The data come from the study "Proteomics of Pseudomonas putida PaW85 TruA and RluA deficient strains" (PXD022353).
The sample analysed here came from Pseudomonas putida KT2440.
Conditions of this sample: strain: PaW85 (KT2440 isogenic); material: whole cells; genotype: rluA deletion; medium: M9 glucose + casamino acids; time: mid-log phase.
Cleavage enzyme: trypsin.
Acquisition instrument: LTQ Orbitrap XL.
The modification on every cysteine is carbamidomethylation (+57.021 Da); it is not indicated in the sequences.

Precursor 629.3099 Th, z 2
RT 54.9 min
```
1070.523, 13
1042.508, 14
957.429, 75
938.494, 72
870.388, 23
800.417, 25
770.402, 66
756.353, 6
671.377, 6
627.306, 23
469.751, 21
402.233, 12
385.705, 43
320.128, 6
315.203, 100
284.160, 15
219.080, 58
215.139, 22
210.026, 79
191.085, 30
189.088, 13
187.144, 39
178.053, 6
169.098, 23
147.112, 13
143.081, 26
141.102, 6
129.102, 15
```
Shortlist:
1. SMTPAPAEASAPK [98%]
Mods: none
Precursor mass error: -1.5 ppm
Cleavages seen: 6 of 12
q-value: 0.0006
Species: Pseudomonas putida
Measured neutral mass: 1256.605 Da
Order taken from the database: S1-M2, P4-A5, P6-A9, A11-P12
Matched peaks:
```
1070.523, 13 n/a
1042.508, 14 n/a
957.429, 75 n/a
938.494, 72 y10
870.388, 23 n/a
800.417, 25 n/a
770.402, 66 y8
756.353, 6 n/a
671.377, 6 n/a
627.306, 23 n/a
469.751, 21 y10++
402.233, 12 y4
385.705, 43 y8++
320.128, 6 b3
315.203, 100 y3
284.160, 15 n/a
219.080, 58 b2
215.139, 22 n/a
210.026, 79 n/a
191.085, 30 a2
189.088, 13 n/a
187.144, 39 n/a
178.053, 6 n/a
169.098, 23 internal-PA
147.112, 13 y1
143.081, 26 n/a
141.102, 6 internal-PA-CO
129.102, 15 y1-H2O
```